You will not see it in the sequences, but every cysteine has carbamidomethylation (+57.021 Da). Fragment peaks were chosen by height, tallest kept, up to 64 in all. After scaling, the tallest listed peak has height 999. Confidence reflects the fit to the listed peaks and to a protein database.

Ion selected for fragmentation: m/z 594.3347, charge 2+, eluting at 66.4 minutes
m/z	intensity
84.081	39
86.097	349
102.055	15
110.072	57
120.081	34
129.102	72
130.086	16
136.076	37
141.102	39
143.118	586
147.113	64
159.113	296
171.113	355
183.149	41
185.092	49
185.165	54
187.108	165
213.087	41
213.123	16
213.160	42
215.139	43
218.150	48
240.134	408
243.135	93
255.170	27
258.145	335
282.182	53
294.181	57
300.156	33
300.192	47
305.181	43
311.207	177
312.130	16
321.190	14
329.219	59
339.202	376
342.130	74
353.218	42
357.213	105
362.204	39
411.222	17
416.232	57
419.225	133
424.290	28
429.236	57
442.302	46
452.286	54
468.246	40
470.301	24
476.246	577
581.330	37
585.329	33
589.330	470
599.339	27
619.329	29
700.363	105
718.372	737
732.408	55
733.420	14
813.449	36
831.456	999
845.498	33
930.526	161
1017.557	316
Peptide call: GLSVLEIGGGSAK
Conf.: confident, 99%
Competing matches: nothing close
Modified residues: none
Calculated monoisotopic mass: 1186.6558 Da
Mass error: -0.8 ppm
Share of listed intensity explained: 89%
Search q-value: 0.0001
Measured neutral mass: 1186.655 Da
Residues whose order the peaks leave open: G1-L2
Interpreted peaks: 147.113 is y1 | 218.150 is y2 | 305.181 is y3 | 362.204 is y4 | 419.225 is y5 | 476.246 is y6 | 589.330 is y7 | 718.372 is y8 | 831.456 is y9 | 416.232 is y9^2 | 930.526 is y10 | 1017.557 is y11 | 171.113 is b2 | 258.145 is b3 | 357.213 is b4 | 470.301 is b5 | 599.339 is b6 | 129.102 is y1-H2O | 130.086 is y1-NH3 | 700.363 is y8-H2O | 813.449 is y9-H2O | 240.134 is b3-H2O | 339.202 is b4-H2O | 452.286 is b5-H2O | 581.330 is b6-H2O | 143.118 is a2 | 329.219 is a4 | 442.302 is a5 | 585.329 is prec-H2O^2 | 159.113 is internal SV-CO | 185.165 is internal VL-CO | 187.108 is internal SV | 213.160 is internal VL | 215.139 is internal LE-CO | 243.135 is internal LE | 282.182 is internal LSV-H2O | 300.156 is internal EIG | 300.192 is internal LSV | 429.236 is internal SVLE | 84.081 is immonium K-NH3 | 86.097 is immonium L/I | 102.055 is immonium E

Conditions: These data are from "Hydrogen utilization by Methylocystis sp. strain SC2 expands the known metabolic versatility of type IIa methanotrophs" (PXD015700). organism=Methylocystis hydrogenophila. Conditions of this sample: strain: SC2; material: cells. The enzyme used for digestion was trypsin. Mass spectrometer used: Q Exactive.